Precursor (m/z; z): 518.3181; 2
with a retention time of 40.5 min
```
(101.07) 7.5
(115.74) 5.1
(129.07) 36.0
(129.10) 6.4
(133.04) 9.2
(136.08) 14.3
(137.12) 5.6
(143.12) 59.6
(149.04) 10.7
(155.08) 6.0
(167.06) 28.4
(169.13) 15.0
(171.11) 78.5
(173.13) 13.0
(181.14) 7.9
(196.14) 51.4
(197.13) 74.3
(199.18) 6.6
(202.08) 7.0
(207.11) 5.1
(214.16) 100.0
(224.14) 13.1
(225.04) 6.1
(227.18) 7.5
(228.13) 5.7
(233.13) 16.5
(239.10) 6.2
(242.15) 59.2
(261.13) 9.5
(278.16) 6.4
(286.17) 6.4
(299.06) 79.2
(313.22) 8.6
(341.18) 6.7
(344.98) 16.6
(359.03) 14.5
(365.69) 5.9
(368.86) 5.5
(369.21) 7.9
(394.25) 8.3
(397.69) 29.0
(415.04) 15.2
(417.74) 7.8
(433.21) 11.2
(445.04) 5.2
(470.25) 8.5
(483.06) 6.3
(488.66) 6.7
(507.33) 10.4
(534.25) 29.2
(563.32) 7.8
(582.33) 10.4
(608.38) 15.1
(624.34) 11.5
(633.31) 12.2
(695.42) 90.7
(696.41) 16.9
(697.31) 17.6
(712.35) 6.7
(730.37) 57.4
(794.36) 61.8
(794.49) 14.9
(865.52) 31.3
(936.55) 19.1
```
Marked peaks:
| m/z | ion |
|---|---|
| 181.14 | y1 +R[Label:13C(6)] |
| 394.25 | y3 +VN |
| 507.33 | y4 +I |
| 608.38 | y5 +T |
| 695.42 | y6 +S |
| 794.49 | y7 +V |
| 865.52 | y8 +A |
| 936.55 | y9 +A |
| 171.11 | b2 +VA |
| 242.15 | b3 +A |
| 278.16 | y2-NH3 |
| 224.14 | b3-H2O |
| 143.12 | a2 |
| 214.16 | a3 |
Peptide: VAAVSTIVNR[Label:13C(6)]
Confidence: 0.99
Mods: a heavy SILAC label on R10 | Theoretical neutral mass: 1034.6180 Da | Precursor error: +3.5 ppm | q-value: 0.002 | Protein: Calcium-independent phospholipase A2-gamma (PNPLA8, Q9NP80) | Location: 562-571 | Observed mass: 1034.622 Da | Residues whose order the peaks leave open: V8-N9

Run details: Taxon: Homo sapiens. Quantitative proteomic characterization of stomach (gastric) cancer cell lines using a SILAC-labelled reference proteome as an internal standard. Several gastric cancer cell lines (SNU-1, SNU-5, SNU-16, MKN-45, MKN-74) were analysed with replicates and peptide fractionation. Conditions of this sample: strain: MKN-74; material: cells; health: stomach cancer; fraction: fraction 7. Enzyme used for proteolysis: trypsin. How were the spectra acquired? On Q Exactive, using HCD.